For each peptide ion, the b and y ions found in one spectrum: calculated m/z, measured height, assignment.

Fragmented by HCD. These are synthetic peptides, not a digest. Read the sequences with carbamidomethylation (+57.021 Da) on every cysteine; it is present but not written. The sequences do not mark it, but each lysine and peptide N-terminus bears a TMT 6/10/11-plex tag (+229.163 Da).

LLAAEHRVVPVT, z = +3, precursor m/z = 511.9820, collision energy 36
110.0706 2 immonium H
120.0655 21 y1
219.1339 1 y2
316.1867 7 y3
343.2543 5 b1
432.7607 2 b6++
456.3383 6 b2
510.8112 38 b7++
527.3754 9 b3
560.3455 47 b8++
598.4125 6 b4
609.8796 100 b9++
658.4060 16 b10++
707.9402 16 b11++
727.4551 9 b5
807.4835 1 y7

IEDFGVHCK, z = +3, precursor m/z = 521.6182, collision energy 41
337.1863 39 y3++
343.2543 11 b1
376.2757 33 y1
386.7205 2 y4++
472.2969 13 b2
488.7654 4 y6++
514.2742 2 b7++
536.3064 100 y2
587.3238 73 b3
673.3653 24 y3
734.3922 20 b4
772.4337 2 y4
791.4137 71 b5
829.4552 3 y5
890.4821 15 b6

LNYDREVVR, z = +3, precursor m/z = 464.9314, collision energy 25
175.1190 52 y1
274.1874 7 y2
329.7034 100 y5++
343.2543 8 b1
373.2558 11 y3
446.2479 22 b5++
457.2972 25 b2
502.2984 21 y4
510.7692 8 b6++
525.7700 10 y8++
560.3034 28 b7++
609.8376 88 b8++
735.3875 57 b4

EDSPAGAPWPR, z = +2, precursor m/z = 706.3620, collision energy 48
175.1190 29 y1
272.1717 52 y2
359.2128 35 b1
458.2510 5 y3
474.2397 100 b2
555.3038 25 y4
561.2718 57 b3
626.3409 6 y5
658.3245 5 b4
683.3624 9 y6
729.3616 20 b5
754.3995 5 y7
786.3831 78 b6
851.4523 12 y8
857.4202 35 b7
938.4843 38 y9
1053.5112 5 y10

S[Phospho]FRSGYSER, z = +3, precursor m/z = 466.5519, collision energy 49
175.1190 100 y1
304.1616 10 y2
350.6727 1 b3++
391.1936 35 y3
397.1686 4 b1
427.7094 3 y7++
501.2436 3 y8++
547.7471 1 b7++
554.2569 12 y4
611.2784 23 y5
698.3104 28 y6